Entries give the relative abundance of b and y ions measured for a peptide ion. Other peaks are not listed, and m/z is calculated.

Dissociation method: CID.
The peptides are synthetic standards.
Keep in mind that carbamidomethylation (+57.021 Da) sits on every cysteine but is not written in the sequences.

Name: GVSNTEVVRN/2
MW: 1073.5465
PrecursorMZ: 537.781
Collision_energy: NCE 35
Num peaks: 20
157.097 4 b2+
244.129 7 b3+
289.162 69 y2+
308.674 4 y5++
358.172 9 b4+
359.198 4 y6++
388.230 56 y3+
416.220 7 y7++
459.736 100 y8++
471.754 87 b9++
487.299 47 y4+
509.270 18 y9++
588.262 11 b6+
616.341 38 y5+
687.331 22 b7+
717.389 20 y6+
786.399 47 b8+
831.432 20 y7+
918.464 29 y8+
942.500 67 b9+

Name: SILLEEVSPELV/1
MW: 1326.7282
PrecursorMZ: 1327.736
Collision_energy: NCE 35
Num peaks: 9
457.266 7 y4+
556.334 4 b5+
685.377 11 b6+
772.409 14 y7+
784.445 16 b7+
871.477 63 b8+
1097.573 56 b10+
1210.656 100 b11+
1240.703 9 y11+

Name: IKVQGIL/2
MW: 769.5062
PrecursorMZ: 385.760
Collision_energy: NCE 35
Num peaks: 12
132.102 33 y1+
242.186 22 b2+
245.186 3 y2+
302.207 17 y3+
320.213 13 b6++
341.255 5 b3+
430.266 6 y4+
469.313 32 b4+
526.335 4 b5+
529.334 33 y5+
639.419 100 b6+
657.429 16 y6+

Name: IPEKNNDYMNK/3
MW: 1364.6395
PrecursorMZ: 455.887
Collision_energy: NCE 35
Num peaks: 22
147.113 2 y1+
211.144 2 b2+
261.156 4 y2+
278.133 2 y4++
291.666 2 b5++
335.647 2 y5++
340.187 6 b3+
348.687 6 b6++
392.196 17 y3+
392.668 4 y6++
406.201 11 b7++
449.690 100 y7++
487.733 4 b8++
513.737 1 y8++
553.253 5 b9++
555.260 15 y4+
578.259 6 y9++
582.325 2 b5+
610.274 4 b10++
626.785 73 y10++
670.286 4 y5+
696.367 1 b6+